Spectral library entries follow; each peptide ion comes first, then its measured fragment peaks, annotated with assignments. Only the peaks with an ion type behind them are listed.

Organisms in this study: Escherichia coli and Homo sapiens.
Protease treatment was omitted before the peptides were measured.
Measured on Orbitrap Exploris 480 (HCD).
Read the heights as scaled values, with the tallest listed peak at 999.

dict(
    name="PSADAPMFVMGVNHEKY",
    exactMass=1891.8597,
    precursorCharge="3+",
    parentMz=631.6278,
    masses=[110.0713, 120.0808, 136.0758, 157.0969, 159.0763, 167.0813, 182.0814, 185.0921, 238.1189, 252.1087, 267.1091, 274.1036, 310.1760, 353.1452, 371.1562, 376.1693, 381.1497, 395.2042, 424.1807, 442.1934, 475.2396, 489.2274, 509.2475, 539.2438, 576.2759, 652.2675, 670.2849, 690.3195, 726.3424, 799.3394, 817.3539, 829.3779, 846.4099, 888.4308, 916.4200, 960.4253, 977.4501, 1076.5209, 1223.5874, 1451.6873],
    heights=[379, 999, 267, 150, 60, 74, 47, 127, 55, 53, 65, 107, 75, 53, 151, 107, 62, 56, 68, 343, 52, 55, 71, 193, 112, 69, 494, 139, 94, 81, 292, 52, 474, 48, 95, 78, 533, 195, 145, 79],
    ann=["immonium H", "immonium F", "immonium Y", "a2", "int. SA", "b2-H2O", "y1", "b2", "b3-H2O", "int. NH", "int. HE", "int. SAD", "y2", "b4-H2O", "b4", "int. PMF", "int. NHE", "int. HEK", "b5-H2O", "b5", "int. PMFV", "y8++", "int. NHEK", "b6", "y4", "b7-H2O", "b7", "y5", "y12++", "b8-H2O", "b8", "y7-NH3", "y7", "a9", "b9", "y8-NH3", "y8", "y9", "y10", "y12"]
)
Chance of being right: 0.99